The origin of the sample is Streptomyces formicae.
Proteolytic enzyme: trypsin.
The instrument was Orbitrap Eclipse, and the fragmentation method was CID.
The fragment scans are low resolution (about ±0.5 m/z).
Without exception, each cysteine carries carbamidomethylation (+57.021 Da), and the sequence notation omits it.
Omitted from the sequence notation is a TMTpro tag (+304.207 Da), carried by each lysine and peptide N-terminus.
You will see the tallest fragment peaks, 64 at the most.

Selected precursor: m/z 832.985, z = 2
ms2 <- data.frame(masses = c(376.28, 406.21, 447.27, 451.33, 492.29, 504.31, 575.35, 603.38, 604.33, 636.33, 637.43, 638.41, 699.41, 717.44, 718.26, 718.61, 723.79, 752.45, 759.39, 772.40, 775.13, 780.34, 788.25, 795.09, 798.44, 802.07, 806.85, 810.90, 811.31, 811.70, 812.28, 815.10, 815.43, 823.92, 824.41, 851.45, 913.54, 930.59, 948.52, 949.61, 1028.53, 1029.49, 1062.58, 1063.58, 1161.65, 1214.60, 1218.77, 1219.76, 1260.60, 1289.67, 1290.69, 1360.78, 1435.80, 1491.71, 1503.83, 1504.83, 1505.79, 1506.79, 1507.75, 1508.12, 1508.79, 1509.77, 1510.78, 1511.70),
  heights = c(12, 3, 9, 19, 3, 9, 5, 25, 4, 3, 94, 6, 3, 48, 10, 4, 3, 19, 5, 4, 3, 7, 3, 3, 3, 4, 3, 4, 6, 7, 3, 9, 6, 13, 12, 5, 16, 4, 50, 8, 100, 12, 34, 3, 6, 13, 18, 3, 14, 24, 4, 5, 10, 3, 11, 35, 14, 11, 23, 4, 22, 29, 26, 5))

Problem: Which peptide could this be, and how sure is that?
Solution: AAGVNPVDWK
Probability: 99%
Next best: none

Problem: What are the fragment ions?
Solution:
1028.53: b8+
637.43: y2+
948.52: y5+
717.44: b5+
1062.58: y6+
603.38: b4+
1289.67: y9+
451.33: y1+
752.45: y3+
1218.77: y8+
913.54: b7+
823.92: prec-H2O++
1214.60: b9+
1029.49: b8+ isotope
376.28: b1+
718.26: b5+ isotope
447.27: b2+
504.31: b3+
949.61: y5+ isotope
1161.65: y7+
638.41: y2+ isotope
575.35: a4+
851.45: y4+
930.59: y5-H2O+
604.33: b4+ isotope
1290.69: y9+ isotope
1219.76: y8+ isotope
699.41: b5-H2O+
1063.58: y6+ isotope
636.33: y9-H2O++

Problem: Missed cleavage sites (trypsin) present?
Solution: Zero missed sites.

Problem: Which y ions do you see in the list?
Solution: y1, y2, y3, y4, y5, y6, y7, y8 and y9.

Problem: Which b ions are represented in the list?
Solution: b1, b2, b3, b4, b5, b7, b8 and b9.

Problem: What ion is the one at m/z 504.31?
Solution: For m/z 504.31, the assignment is b3+: the first 3 residues (AAG), charge 1+.